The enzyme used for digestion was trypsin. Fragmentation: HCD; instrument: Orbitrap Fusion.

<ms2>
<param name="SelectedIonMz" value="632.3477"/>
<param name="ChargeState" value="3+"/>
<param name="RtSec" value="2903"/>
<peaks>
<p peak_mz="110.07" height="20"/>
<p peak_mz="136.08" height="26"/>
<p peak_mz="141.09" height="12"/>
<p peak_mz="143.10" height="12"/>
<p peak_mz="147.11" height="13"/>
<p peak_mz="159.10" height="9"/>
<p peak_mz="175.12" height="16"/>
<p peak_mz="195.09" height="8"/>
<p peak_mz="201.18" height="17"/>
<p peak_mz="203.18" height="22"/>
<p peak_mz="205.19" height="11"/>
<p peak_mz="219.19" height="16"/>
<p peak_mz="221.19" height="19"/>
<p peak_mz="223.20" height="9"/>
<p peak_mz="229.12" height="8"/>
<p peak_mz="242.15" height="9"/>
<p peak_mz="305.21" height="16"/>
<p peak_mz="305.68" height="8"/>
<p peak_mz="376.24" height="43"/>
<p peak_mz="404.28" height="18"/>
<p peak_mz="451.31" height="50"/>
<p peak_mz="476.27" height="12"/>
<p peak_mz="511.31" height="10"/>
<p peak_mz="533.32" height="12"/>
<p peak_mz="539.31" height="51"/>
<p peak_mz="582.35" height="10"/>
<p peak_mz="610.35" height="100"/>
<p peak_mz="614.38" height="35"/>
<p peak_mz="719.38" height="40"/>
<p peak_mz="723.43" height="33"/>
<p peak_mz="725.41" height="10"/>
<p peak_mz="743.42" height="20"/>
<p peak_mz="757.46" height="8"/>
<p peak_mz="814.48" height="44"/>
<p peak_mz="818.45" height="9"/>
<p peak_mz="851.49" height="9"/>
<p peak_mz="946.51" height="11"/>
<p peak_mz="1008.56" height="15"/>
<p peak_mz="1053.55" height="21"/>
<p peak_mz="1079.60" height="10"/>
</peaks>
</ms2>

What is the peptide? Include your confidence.
[iTRAQ8plex]-AYALQSDVEYK[iTRAQ8plex] (99%)

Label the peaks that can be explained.
610.35 → b3
539.31 → b2
451.31 → y1
376.24 → b1
614.38 → y2
723.43 → b4
136.08 → imm Y
1053.55 → b7
743.42 → y3
511.31 → a2
582.35 → a3
725.41 → y3-H2O
851.49 → b5
242.15 → int. LQ
229.12 → int. VE

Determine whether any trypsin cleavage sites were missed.
No missed cleavages.

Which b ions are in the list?
b1, b2, b3, b4, b5 and b7.

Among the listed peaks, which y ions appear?
y1, y2 and y3.

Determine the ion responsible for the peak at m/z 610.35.
You are looking at b3 at m/z 610.35, which corresponds to the first 3 residues (AYA), charge 1+.